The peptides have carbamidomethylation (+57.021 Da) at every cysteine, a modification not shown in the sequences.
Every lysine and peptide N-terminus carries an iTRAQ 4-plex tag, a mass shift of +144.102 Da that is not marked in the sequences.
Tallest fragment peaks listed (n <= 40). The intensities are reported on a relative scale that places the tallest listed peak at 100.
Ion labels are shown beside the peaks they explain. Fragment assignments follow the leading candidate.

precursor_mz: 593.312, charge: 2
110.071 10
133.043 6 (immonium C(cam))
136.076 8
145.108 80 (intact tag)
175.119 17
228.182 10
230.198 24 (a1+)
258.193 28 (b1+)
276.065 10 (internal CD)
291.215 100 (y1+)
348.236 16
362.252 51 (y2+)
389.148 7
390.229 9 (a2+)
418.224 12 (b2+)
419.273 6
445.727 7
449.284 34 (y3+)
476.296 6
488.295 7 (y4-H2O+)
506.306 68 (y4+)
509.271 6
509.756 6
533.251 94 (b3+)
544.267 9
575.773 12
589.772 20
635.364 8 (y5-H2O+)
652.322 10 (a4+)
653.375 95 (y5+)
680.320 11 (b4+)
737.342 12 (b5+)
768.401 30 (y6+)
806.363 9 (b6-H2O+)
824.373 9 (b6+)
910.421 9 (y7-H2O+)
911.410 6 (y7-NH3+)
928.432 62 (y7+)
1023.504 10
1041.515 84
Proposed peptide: LCDFGSAK [0.99]
Chemical formula: C46[13C]6H84N12[15N]2O15S
Monoisotopic mass: 1184.6103 Da
Matched intensity: 77%
Order not fixed by the main ion series: none

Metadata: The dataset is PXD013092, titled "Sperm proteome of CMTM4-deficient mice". Organism(s): Mus musculus. Protein cleavage by trypsin. Acquired on Q Exactive.